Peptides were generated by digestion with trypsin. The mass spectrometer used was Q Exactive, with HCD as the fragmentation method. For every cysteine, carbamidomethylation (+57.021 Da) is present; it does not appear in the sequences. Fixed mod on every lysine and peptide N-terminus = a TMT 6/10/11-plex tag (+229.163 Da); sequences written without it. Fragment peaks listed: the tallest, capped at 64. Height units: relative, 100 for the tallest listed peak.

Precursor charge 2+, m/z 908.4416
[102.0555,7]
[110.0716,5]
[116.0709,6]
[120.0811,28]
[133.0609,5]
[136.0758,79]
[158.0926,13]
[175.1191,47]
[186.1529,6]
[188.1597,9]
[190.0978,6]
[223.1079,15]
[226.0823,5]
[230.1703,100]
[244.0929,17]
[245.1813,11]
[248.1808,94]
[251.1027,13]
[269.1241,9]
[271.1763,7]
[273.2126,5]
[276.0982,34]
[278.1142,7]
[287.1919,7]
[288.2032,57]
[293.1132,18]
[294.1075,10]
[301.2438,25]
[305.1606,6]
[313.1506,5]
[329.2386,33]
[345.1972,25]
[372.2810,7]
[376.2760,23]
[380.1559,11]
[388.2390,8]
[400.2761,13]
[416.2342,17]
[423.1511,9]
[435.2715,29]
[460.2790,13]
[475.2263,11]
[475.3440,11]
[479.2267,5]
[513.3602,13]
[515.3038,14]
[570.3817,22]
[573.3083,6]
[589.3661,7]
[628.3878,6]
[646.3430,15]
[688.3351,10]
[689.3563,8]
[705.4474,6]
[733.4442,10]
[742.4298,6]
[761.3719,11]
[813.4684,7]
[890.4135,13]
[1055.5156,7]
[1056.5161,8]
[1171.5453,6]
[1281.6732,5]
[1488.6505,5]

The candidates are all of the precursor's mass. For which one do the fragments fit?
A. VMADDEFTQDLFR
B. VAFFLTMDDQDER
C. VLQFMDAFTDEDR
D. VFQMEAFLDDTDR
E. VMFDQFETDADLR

(A)
Ion types: b and y; matched: 8 for A, 3 for B, 3 for C, 2 for D and 4 for E.

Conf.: confident
Peak assignments:
m/z 102.0555: immonium E
m/z 120.0811: immonium F
m/z 158.0926: y1-NH3+
m/z 175.1191: y1+
m/z 230.1703: cleaved tag
m/z 301.2438: a1+
m/z 305.1606: y2-NH3+
m/z 329.2386: b1+
m/z 435.2715: y3+
m/z 460.2790: b2+
m/z 646.3430: b4+
m/z 761.3719: b5+
m/z 890.4135: b6+
m/z 1055.5156: y8+
m/z 1056.5161: y8+ M+1